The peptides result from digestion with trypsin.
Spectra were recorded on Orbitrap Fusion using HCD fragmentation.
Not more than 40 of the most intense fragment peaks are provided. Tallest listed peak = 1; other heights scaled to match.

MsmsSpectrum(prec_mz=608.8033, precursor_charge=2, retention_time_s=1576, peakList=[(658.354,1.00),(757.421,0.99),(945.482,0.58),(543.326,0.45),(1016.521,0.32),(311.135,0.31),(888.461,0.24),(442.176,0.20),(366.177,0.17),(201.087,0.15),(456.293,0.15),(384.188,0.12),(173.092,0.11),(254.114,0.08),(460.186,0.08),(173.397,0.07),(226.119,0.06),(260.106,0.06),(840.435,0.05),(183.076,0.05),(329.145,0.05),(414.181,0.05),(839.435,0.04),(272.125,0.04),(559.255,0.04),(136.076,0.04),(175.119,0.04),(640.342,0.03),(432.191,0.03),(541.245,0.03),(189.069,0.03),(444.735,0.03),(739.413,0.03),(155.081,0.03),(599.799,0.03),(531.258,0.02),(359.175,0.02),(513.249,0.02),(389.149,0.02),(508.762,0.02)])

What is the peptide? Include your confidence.
EAAGMVDSPALR 99%

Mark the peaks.
- 175.119: y1+
- 456.293: y4+
- 543.326: y5+
- 658.354: y6+
- 757.421: y7+
- 888.461: y8+
- 444.735: y8++
- 945.482: y9+
- 1016.521: y10+
- 508.762: y10++
- 201.087: b2+
- 272.125: b3+
- 329.145: b4+
- 460.186: b5+
- 559.255: b6+
- 640.342: y6-H2O+
- 739.413: y7-H2O+
- 183.076: b2-H2O+
- 254.114: b3-H2O+
- 311.135: b4-H2O+
- 442.176: b5-H2O+
- 541.245: b6-H2O+
- 173.092: a2+
- 432.191: a5+
- 531.258: a6+
- 599.799: prec-H2O++
- 189.069: int GM
- 260.106: int AGM
- 359.175: int AGMV

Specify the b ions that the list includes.
b2, b3, b4, b5 and b6.